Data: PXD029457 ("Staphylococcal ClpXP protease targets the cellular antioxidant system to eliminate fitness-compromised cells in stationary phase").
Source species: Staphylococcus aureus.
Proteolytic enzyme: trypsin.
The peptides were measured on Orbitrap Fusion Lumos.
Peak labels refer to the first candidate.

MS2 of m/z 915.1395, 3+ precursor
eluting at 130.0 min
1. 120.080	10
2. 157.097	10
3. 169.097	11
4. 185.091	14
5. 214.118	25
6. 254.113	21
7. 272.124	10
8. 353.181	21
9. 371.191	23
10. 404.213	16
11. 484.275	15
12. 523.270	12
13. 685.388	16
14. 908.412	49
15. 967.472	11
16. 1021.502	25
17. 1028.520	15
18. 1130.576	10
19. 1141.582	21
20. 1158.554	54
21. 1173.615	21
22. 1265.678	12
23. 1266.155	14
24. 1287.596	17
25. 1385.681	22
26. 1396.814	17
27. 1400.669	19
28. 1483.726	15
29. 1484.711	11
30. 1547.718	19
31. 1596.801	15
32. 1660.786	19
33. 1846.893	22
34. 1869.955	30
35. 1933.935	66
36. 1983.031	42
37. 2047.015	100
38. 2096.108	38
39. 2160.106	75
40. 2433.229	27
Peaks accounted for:
- PS-CO internal, 157.097
- PS internal, 185.091
- b2+, 214.118
- PSS-H2O internal, 254.113
- PSS internal, 272.124
- PSSV internal, 371.191
- y4+, 404.213
- PSSVI internal, 484.275
- y8+, 908.412
- y17++, 967.472
- y9+, 1021.502
- y10+, 1158.554
- y21++, 1173.615
- y11+, 1287.596
- y12+, 1400.669
- y13-CH4SO+, 1483.726
- y13+, 1547.718
- y14-CH4SO+, 1596.801
- y14+, 1660.786
- y16+, 1846.893
- y17+, 1933.935
- y18+, 2047.015
- y19-CH4SO+, 2096.108
- y19+, 2160.106
- y22+, 2433.229
Call: VNPSSVILSSVLM[Oxidation]LEHLGW[Trp->Kynurenin]QEAADK, probability 0.85; another sequence or form, probability 0.15
Elemental formula: C120H195N31O40S
Precursor error: +2.5 ppm
Bonds covered: 15 of 24
Taxon: Staphylococcus aureus
Residues the ladder does not order: V1-N2, S5-V6, S10-V11, G18-E21, A22-K25